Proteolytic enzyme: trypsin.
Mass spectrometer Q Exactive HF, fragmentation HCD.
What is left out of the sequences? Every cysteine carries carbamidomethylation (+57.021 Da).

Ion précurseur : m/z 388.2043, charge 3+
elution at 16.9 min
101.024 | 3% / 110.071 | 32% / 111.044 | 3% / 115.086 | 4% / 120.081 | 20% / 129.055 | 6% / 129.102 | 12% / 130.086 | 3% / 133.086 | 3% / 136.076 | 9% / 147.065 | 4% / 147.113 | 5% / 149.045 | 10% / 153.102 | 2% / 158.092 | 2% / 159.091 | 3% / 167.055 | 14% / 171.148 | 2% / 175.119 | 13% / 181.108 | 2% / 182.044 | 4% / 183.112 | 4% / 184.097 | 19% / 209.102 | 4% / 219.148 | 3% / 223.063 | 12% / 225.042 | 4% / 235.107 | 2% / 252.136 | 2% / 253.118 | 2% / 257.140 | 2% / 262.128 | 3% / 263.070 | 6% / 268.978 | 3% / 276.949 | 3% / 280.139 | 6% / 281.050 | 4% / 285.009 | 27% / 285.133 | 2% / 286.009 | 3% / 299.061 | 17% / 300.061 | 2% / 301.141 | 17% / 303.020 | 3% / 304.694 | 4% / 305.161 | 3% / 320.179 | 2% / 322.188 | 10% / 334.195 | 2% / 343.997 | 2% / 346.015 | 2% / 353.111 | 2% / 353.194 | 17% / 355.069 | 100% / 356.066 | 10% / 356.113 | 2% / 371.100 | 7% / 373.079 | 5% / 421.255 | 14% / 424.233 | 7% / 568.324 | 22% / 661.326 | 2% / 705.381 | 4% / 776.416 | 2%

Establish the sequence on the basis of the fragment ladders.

Taking the precursor at m/z 388.2043 with its charge of 3+, we get a neutral mass of 1161.591 Da.

y ladder as read from the C-terminus, with water plus a proton (19.018) as the base:
y1 175.119: +156.101 = R
y2 322.188: +147.069 = F
y3 421.255: +99.067 = V
y4 568.324: +147.069 = F
y5 705.381: +137.057 = H
y6 776.416: +71.035 = A
Step from the last y ion to MH+: 386.18 = a gap that this step does not resolve

Combined: [gap 386.18]AHFVFR. These steps give only the mass of each gap.

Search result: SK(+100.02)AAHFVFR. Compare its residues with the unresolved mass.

386.18 Da is SK(+100.02)A, whose residues add up to 386.180.
Whole peptide: calculated 1161.593 Da, measured 1161.591.

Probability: 0.99
Fragment matches:
immonium H 110.071
y_4 568.324
immonium F 120.081
y_5 2+ 353.194
y_3 421.255
y_1 175.119
y_2 322.188
y_7 2+ 424.233
internal AAH 280.139
y_5 705.381
y_2-NH3 305.161
y_1-NH3 158.092
y_6 776.416